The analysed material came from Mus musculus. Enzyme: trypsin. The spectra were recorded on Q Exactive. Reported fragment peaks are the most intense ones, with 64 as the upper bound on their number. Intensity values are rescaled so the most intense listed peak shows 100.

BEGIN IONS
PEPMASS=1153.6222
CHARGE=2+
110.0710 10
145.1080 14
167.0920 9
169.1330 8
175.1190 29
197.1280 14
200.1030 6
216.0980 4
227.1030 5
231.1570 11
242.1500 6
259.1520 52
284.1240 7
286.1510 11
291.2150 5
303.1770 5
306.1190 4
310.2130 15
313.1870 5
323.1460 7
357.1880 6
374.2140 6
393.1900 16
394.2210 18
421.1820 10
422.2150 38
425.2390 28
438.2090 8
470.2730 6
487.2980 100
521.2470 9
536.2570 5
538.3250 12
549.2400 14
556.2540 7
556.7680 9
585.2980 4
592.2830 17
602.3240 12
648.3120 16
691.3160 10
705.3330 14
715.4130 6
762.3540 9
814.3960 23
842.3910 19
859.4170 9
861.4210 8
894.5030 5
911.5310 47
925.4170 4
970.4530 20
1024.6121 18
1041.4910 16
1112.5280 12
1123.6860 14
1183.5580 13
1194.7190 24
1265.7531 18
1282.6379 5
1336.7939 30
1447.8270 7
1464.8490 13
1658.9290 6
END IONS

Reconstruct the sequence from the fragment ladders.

Precursor: m/z 1153.6222; charge: 2+; neutral mass: 2305.230 Da.

y ions read from the C-terminal end; the starting point is water plus a proton (19.018):
y1 175.1190: +156.1012 = R
y2 303.1770: +128.0580 = Q
y3 374.2140: +71.0370 = A
y4 487.2980: +113.0840 = L/I
y5 602.3240: +115.0260 = D
y6 715.4130: +113.0890 = L/I
y8 911.5310: +196.1180 = maybe P + V; order not shown
y9 1024.6121: +113.0811 = L/I
y10 1123.6860: +99.0739 = V
y11 1194.7190: +71.0330 = A
y12 1265.7531: +71.0341 = A
y13 1336.7939: +71.0408 = A
y14 1464.8490: +128.0551 = Q
y16 1658.9290: +194.0800 = maybe G + H; order not shown
Interval from the last y ion to the full peptide (MH+): 647.31 = an unread stretch

b ladder as read from the N-terminus, with a proton (1.007) as the base:
b1 259.1520: +258.1447 = N with the terminal +144.10
b2 422.2150: +163.0630 = Y
b4 648.3120: +226.0970 = maybe E + P; order not shown
b5 705.3330: +57.0210 = G
b6 842.3910: +137.0580 = H
b7 970.4530: +128.0620 = Q
b8 1041.4910: +71.0380 = A
b9 1112.5280: +71.0370 = A
b10 1183.5580: +71.0300 = A
b11 1282.6379: +99.0799 = V

These singly charged ions give only part of the sequence: [+144.1021]-NY<gap 226.0970>GHQAAAVL<gap 196.1180>LDLAQR. Each L may be isoleucine.

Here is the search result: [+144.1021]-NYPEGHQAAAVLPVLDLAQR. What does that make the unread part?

Gap 226.0970 -> PE (226.095)
Gap 196.1180 -> PV (196.121)
Its calculated mass is 2305.230 Da, and the precursor gives 2305.230.

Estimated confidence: 0.99
Fragment ions: 487.2980 y4; 259.1520 b1; 911.5310 y8; 422.2150 b2; 1336.7939 y13; 175.1190 y1; 425.2390 internal PVLD; 1194.7190 y11; 814.3960 a6; 970.4530 b7; 842.3910 b6; 1024.6121 y9; 1265.7531 y12; 394.2210 a2; 592.2830 b10²⁺; 1041.4910 b8; 648.3120 b4; 310.2130 internal VLP; 1123.6860 y10; 145.1080 whole tag; 197.1280 internal PV; 549.2400 internal PEGHQ; 705.3330 b5; 1464.8490 y14; 1183.5580 b10; 602.3240 y5; 538.3250 internal PVLDL; 1112.5280 b9; 231.1570 a1; 286.1510 y2-NH3; 110.0710 H immonium; 421.1820 internal PEGH; 169.1330 internal PV-CO; 1447.8270 y14-NH3; 284.1240 internal PEG; 323.1460 internal GHQ; 470.2730 y4-NH3; 357.1880 y3-NH3; 374.2140 y3; 1658.9290 y16; 200.1030 internal QA; 715.4130 y6; 242.1500 internal AAV; 303.1770 y2; 227.1030 internal PE; 1282.6379 b11; 894.5030 y17²⁺; 313.1870 internal LAQ; 585.2980 y5-NH3